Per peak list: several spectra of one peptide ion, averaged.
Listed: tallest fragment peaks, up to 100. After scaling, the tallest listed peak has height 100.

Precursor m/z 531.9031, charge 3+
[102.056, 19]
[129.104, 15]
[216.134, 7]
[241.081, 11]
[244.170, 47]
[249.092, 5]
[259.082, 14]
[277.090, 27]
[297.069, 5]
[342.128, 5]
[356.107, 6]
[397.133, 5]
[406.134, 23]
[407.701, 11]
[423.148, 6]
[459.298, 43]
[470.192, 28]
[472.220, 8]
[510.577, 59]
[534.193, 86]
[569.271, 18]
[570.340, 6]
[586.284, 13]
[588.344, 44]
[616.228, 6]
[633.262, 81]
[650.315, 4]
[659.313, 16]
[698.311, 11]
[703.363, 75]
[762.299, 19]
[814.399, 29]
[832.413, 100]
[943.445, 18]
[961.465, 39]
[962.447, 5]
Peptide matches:
  M[Oxidation]EEQVEEDESKPK (confidence 99%)
PTMs: oxidation on M1
Molecular formula: C64H104N16O29S
Bonds covered: 9 of 12
Order not fixed by the main ion series: M1-E2, S10-K11, P12-K13
Assigned peaks: 102.056 -> E immonium | 129.104 -> y1-H2O | 216.134 -> int(SK) | 244.170 -> y2 | 249.092 -> a2 | 259.082 -> b2-H2O | 277.090 -> b2 | 342.128 -> b3-CH4SO | 406.134 -> b3 | 407.701 -> y7-H2O^2 | 459.298 -> y4 | 470.192 -> b4-CH4SO | 472.220 -> y8-H2O^2 | 510.577 -> precursor-CH4SO^3 | 534.193 -> b4 | 569.271 -> b5-CH4SO | 570.340 -> y5-H2O | 586.284 -> y10-NH3^2 | 588.344 -> y5 | 616.228 -> b5-NH3 | 633.262 -> b5 | 650.315 -> y11-H2O^2 | 659.313 -> y11^2 | 698.311 -> b6-CH4SO | 703.363 -> y6 | 762.299 -> b6 | 814.399 -> y7-H2O | 832.413 -> y7 | 943.445 -> y8-H2O | 961.465 -> y8

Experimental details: The material is from Zea mays. Fragmentation by CID.